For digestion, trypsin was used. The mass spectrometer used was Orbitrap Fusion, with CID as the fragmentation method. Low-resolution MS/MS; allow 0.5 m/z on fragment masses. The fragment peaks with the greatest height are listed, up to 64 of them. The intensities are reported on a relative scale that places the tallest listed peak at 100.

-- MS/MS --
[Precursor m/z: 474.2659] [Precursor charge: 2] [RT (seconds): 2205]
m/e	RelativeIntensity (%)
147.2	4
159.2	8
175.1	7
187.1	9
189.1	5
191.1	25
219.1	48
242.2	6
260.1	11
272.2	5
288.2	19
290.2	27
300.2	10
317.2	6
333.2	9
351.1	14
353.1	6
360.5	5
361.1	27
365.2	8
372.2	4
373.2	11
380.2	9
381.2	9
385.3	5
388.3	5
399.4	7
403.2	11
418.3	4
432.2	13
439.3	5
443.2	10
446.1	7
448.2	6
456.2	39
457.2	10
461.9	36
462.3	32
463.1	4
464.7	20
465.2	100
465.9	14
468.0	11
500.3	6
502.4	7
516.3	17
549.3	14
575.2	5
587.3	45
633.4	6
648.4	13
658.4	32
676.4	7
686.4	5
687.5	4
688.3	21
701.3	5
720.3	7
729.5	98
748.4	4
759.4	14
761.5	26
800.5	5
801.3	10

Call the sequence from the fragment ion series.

The precursor at m/z 474.2659 with charge 2+ has a neutral mass of 946.517 Da.

y series, C-terminal end first, starting from the mass of water plus a proton (19.018):
y1 147.2: +128.2 = K/Q
y2 260.1: +112.9 = L/I
y3 388.3: +128.2 = K/Q
y4 516.3: +128.0 = K/Q
y5 587.3: +71.0 = A
y6 658.4: +71.1 = A
y7 729.5: +71.1 = A
y8 800.5: +71.0 = A
Intact peptide (MH+) less the final y ion: 147.0 = F

b ions, from the N-terminus, starting at a proton (1.007):
b2 219.1: +218.1 = a gap that fits A + F, or A + M(+15.99), or M + S (order open)
b3 290.2: +71.1 = A
b4 361.1: +70.9 = A
b5 432.2: +71.1 = A
b7 688.3: +256.1 = tentatively K/Q + K/Q
b8 801.3: +113.0 = L/I
Remaining mass between the last b ion and MH+ - H2O: 128.2 = K/Q

It matches FAAAAQQLK, which is 946.524 Da by calculation. The steps do not tell L from I or K from Q, so the letters chosen there are not shown by the ladders.

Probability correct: 99%
Fragment matches:
m/z 147.2: y1
m/z 191.1: a2
m/z 219.1: b2
m/z 242.2: y2-18
m/z 260.1: y2
m/z 272.2: b3-18
m/z 290.2: b3
m/z 333.2: a4
m/z 361.1: b4
m/z 365.2: y7^2
m/z 388.3: y3
m/z 432.2: b5
m/z 465.2: parent-18^2
m/z 516.3: y4
m/z 587.3: y5
m/z 658.4: y6
m/z 688.3: b7
m/z 729.5: y7
m/z 800.5: y8
m/z 801.3: b8